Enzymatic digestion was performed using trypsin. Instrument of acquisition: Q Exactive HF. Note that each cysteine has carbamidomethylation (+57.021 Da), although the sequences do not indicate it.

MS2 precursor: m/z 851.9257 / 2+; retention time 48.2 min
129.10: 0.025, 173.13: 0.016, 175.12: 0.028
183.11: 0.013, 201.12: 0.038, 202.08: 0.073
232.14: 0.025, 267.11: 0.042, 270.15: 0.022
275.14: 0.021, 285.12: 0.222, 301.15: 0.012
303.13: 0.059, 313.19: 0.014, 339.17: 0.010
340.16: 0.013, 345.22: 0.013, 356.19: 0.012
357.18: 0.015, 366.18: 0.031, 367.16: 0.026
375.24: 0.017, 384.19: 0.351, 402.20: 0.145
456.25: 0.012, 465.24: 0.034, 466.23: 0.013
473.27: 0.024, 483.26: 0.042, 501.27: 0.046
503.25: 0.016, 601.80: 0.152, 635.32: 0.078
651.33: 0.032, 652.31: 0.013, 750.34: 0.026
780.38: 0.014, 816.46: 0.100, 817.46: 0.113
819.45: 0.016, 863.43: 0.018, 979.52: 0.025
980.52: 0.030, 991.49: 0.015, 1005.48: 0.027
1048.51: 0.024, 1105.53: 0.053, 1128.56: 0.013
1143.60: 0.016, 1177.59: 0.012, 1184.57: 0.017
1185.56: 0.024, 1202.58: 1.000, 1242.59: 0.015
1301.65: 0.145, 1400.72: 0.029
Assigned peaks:
y1	175.12
y3	375.24
y5	635.32
y6	750.34
y7	863.43
y9	991.49
y10	1048.51
y11	1105.53
y12	1202.58
y12++	601.80
y13	1301.65
y13++	651.33
y14	1400.72
b2	202.08
b3	303.13
b4	402.20
b5	501.27
y12-H2O	1184.57
y12-NH3	1185.56
b3-H2O	285.12
b4-H2O	384.19
b5-H2O	483.26
a3	275.14
a5	473.27
int(TV-CO)	173.13
int(TV-H2O)	183.11
int(TV)	201.12
int(PGGGA)	340.16
int(GAID)	357.18
Top candidate: NSTVVPGGGAIDMEISR [0.99]
Elemental formula: C70H119N21O26S; Theoretical neutral mass: 1701.8356 Da; Precursor error: +0.7 ppm; Share of listed intensity explained: 80%; Backbone bonds with an ion: 12 of 16; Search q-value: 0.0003